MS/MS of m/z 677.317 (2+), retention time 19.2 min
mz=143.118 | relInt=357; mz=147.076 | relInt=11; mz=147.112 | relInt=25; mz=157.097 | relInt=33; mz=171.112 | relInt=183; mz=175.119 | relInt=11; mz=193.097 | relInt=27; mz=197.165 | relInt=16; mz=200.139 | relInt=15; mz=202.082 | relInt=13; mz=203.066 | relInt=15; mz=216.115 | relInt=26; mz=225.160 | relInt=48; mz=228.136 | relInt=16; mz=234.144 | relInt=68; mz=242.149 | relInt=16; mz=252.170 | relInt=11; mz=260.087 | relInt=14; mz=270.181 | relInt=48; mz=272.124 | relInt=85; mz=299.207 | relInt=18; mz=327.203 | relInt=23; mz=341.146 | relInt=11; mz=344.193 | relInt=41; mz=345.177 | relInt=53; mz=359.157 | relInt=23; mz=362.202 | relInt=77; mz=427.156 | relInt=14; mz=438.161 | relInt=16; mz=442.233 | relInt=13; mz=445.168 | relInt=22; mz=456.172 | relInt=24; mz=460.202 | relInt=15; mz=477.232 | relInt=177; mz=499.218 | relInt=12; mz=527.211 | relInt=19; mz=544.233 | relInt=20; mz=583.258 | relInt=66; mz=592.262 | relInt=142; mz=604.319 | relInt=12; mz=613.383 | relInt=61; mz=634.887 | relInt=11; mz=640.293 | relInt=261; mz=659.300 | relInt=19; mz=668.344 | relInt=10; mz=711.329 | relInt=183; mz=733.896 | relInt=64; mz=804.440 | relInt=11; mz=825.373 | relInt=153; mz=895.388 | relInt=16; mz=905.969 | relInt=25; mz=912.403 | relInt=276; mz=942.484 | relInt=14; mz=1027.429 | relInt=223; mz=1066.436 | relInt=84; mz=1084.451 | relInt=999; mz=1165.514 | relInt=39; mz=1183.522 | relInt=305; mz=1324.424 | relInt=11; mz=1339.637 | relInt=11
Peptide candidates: {"GIVGDSNAYDQSK": "99%"}
Molecular formula: C56H88N16O23
Calculated monoisotopic mass: 1352.6208 Da
Bonds covered: 11 of 12
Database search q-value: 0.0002
Neutral mass: 1352.619 Da
Order taken from the database: G1-I2
Labelled peaks:
- 1084.451: y(10)
- 143.118: a(2)
- 1183.522: y(11)
- 912.403: y(8)
- 640.293: y(5)
- 1027.429: y(9)
- 171.112: b(2)
- 711.329: y(6)
- 477.232: y(4)
- 825.373: y(7)
- 592.262: y(11) 2+
- 272.124: internal-VGD
- 1066.436: y(10)-H2O
- 362.202: y(3)
- 234.144: y(2)
- 583.258: y(11)-H2O 2+
- 345.177: y(3)-NH3
- 270.181: b(3)
- 344.193: y(3)-H2O
- 1165.514: y(11)-H2O
- 157.097: internal-VG
- 147.112: y(1)
- 359.157: internal-VGDS
- 327.203: b(4)
- 299.207: a(4)
- 460.202: y(4)-NH3
- 203.066: internal-DS
- 260.087: internal-GDS
- 202.082: internal-SN
- 442.233: b(5)
- 252.170: b(3)-H2O

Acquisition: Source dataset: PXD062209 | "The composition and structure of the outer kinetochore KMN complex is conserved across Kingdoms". The sample is from Arabidopsis thaliana. Conditions of this sample: material: cell suspension culture; extract: GSrhino affinity purification, on-bead digest. The digest was prepared with trypsin. Note that the instrument was Q Exactive.